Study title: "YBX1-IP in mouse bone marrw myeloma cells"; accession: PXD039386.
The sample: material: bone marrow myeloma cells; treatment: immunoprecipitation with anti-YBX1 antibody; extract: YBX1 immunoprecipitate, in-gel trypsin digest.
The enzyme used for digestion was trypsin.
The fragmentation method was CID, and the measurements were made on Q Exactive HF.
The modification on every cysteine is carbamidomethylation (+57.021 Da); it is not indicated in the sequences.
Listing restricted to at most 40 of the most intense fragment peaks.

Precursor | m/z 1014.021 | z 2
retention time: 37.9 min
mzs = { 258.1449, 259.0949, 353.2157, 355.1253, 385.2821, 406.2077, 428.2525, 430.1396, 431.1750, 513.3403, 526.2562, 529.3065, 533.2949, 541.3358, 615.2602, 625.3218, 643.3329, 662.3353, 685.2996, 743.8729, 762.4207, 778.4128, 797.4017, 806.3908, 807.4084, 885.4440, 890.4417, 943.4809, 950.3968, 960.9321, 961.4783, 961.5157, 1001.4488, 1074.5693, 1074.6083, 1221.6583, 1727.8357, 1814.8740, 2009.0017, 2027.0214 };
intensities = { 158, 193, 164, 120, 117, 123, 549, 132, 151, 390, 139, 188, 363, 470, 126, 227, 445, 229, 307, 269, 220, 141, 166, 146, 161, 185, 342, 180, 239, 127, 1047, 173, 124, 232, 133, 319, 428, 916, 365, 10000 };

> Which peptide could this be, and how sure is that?
- VLSLDDYFIAEVEKEEK [high]

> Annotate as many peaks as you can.
258.14,y2-H2O
431.18,SLDD internal
533.29,y4
625.32,b6-H2O
643.33,b6
662.34,y5
806.39,b7
890.44,y7
943.48,y8-H2O
961.48,y8
1074.57,y9
1221.66,y10
1727.84,y14
1814.87,y15
2027.02,parent

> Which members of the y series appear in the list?
y4, y5, y7, y8, y9, y10, y14 and y15.

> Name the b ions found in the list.
b6 and b7.